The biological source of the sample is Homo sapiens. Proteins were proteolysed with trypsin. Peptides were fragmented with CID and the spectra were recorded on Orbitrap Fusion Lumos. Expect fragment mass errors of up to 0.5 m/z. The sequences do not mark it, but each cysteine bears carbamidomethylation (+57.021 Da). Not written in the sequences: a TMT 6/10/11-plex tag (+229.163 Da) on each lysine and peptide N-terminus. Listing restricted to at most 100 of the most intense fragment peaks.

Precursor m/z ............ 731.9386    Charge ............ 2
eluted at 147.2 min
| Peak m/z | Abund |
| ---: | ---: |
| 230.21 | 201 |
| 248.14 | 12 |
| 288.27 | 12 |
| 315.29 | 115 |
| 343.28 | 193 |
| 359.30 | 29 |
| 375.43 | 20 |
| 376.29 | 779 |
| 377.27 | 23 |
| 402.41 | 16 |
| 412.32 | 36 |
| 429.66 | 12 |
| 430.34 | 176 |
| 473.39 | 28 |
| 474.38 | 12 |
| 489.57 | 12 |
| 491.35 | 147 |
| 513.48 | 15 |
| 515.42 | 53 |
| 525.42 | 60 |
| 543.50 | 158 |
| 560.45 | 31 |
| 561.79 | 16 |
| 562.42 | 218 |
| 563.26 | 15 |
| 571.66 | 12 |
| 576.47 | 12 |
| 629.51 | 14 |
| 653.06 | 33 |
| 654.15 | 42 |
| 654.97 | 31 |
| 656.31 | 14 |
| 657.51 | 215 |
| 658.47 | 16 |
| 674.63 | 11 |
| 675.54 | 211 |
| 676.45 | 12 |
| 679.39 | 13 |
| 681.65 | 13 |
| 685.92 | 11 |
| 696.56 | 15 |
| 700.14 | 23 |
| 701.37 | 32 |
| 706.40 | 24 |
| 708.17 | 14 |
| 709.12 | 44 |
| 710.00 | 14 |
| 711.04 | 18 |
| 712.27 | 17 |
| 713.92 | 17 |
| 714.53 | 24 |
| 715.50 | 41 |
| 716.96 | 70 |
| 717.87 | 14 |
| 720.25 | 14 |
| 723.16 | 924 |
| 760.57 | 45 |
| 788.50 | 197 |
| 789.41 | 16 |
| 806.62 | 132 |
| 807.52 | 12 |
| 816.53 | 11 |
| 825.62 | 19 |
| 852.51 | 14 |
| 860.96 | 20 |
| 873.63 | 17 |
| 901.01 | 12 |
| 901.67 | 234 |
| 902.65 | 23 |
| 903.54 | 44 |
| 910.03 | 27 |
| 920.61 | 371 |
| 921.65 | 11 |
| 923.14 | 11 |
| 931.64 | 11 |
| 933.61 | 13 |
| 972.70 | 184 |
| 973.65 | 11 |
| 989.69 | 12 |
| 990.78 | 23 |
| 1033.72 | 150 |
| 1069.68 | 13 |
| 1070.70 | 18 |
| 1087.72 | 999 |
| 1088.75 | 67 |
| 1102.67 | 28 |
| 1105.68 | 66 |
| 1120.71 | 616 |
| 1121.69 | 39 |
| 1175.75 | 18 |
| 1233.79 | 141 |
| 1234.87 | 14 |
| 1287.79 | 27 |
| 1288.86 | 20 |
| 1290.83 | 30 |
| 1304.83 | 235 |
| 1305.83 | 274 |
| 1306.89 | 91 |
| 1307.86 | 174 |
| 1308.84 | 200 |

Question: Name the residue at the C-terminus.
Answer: It is lysine (K).

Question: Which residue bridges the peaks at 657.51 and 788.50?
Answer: The spacing comes out at 130.99. That corresponds to methionine (M), residue mass 131.04.

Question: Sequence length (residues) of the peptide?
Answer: Peptide length = 9 residues.

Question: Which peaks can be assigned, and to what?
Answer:
376.29  y1 +K
491.35  y2 +D
562.42  y3 +A
675.54  y4 +L
806.62  y5 +M
920.61  y6 +N
1033.72  y7 +I
1120.71  y8 +S
343.28  b1 +I
430.34  b2 +S
543.50  b3 +I
657.51  b4 +N
788.50  b5 +M
901.67  b6 +L
972.70  b7 +A
1087.72  b8 +D
359.30  y1-NH3
473.39  y2-H2O
903.54  y6-NH3
1102.67  y8-H2O
412.32  b2-H2O
525.42  b3-H2O
315.29  a1
515.42  a3
760.57  a5
723.16  prec-H2O++
377.27  y1 isotope
563.26  y3 isotope
676.45  y4 isotope
789.41  b5 isotope
807.52  y5 isotope
921.65  y6 isotope
973.65  b7 isotope
1088.75  b8 isotope
1121.69  y8 isotope

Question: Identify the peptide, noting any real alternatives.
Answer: {"ISINMLADK": "99%"}

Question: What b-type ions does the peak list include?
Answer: b1, b2, b3, b4, b5, b6, b7 and b8.

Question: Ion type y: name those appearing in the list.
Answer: y1, y2, y3, y4, y5, y6, y7 and y8.

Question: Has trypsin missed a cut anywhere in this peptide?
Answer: It has none.

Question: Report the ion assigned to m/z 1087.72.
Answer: m/z 1087.72 corresponds to b8, i.e. the first 8 residues (ISINMLAD), charge 1+.